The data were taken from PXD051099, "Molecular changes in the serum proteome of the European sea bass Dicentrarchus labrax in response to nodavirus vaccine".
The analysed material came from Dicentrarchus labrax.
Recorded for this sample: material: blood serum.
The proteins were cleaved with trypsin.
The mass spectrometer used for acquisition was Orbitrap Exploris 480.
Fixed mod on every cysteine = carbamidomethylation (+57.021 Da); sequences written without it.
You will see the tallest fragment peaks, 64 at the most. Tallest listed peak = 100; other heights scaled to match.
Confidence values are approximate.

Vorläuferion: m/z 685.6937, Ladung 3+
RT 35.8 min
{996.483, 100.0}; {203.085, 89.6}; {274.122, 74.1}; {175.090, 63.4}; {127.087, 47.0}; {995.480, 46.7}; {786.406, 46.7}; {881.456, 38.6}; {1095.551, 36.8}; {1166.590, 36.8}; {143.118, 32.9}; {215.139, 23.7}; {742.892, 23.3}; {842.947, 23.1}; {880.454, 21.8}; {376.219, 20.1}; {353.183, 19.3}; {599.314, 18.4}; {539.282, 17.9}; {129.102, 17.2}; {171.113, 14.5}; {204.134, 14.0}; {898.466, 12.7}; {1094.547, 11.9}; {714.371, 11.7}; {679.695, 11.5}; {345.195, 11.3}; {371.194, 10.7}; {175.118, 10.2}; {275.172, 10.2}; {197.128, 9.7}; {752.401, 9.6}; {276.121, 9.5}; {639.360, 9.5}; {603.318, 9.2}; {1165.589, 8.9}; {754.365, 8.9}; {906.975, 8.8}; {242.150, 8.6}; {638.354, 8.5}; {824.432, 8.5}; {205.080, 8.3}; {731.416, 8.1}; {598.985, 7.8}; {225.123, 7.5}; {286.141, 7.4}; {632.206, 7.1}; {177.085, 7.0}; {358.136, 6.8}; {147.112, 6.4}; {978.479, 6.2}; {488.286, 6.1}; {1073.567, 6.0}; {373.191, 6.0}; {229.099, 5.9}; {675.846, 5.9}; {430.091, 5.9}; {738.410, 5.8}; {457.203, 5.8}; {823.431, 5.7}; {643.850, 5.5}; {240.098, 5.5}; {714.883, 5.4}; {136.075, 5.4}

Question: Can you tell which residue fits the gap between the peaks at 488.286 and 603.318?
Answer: The match is asparagine (N) with deamidation: gap 115.032, residue mass 115.027.

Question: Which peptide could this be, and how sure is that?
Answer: ELQLSGPEKENVKN[Deamidated]EALR, 98%

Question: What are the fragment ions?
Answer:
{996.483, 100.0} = ?; {203.085, 89.6} = ?; {274.122, 74.1} = ?; {175.090, 63.4} = ?; {127.087, 47.0} = ?; {995.480, 46.7} = ?; {786.406, 46.7} = y14(2+); {881.456, 38.6} = ?; {1095.551, 36.8} = ?; {1166.590, 36.8} = ?; {143.118, 32.9} = ?; {215.139, 23.7} = a2; {742.892, 23.3} = y13(2+); {842.947, 23.1} = y15(2+); {880.454, 21.8} = ?; {376.219, 20.1} = ?; {353.183, 19.3} = b3-H2O; {599.314, 18.4} = ?; {539.282, 17.9} = ?; {129.102, 17.2} = ?; {171.113, 14.5} = ?; {204.134, 14.0} = ?; {898.466, 12.7} = y16-NH3(2+); {1094.547, 11.9} = b10-NH3; {714.371, 11.7} = y12(2+); {679.695, 11.5} = parent-H2O(3+); {345.195, 11.3} = ?; {371.194, 10.7} = b3; {175.118, 10.2} = y1; {275.172, 10.2} = ?; {197.128, 9.7} = ?; {752.401, 9.6} = ?; {276.121, 9.5} = ?; {639.360, 9.5} = ?; {603.318, 9.2} = y5; {1165.589, 8.9} = ?; {754.365, 8.9} = ?; {906.975, 8.8} = y16(2+); {242.150, 8.6} = ?; {638.354, 8.5} = ?; {824.432, 8.5} = ?; {205.080, 8.3} = ?; {731.416, 8.1} = y6; {598.985, 7.8} = ?; {225.123, 7.5} = b2-H2O; {286.141, 7.4} = ?; {632.206, 7.1} = ?; {177.085, 7.0} = ?; {358.136, 6.8} = ?; {147.112, 6.4} = ?; {978.479, 6.2} = ?; {488.286, 6.1} = y4; {1073.567, 6.0} = y9; {373.191, 6.0} = ?; {229.099, 5.9} = ?; {675.846, 5.9} = ?; {430.091, 5.9} = ?; {738.410, 5.8} = ?; {457.203, 5.8} = ?; {823.431, 5.7} = ?; {643.850, 5.5} = ?; {240.098, 5.5} = ?; {714.883, 5.4} = ?; {136.075, 5.4} = ?

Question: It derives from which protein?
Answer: Inter-alpha-trypsin inhibitor heavy chain 3b, tandem duplicate 1 (LOC127372346, A0A8P4KPX1), residues 541 to 558.

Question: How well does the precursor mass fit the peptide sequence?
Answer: With a calculated m/z of 685.6954, the error comes to -2.5 ppm.

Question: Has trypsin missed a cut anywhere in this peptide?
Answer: 2, on the C-terminal side of K9 and K13.

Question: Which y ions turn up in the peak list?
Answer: y1, y4, y5, y6, y9, y12, y13, y14, y15 and y16.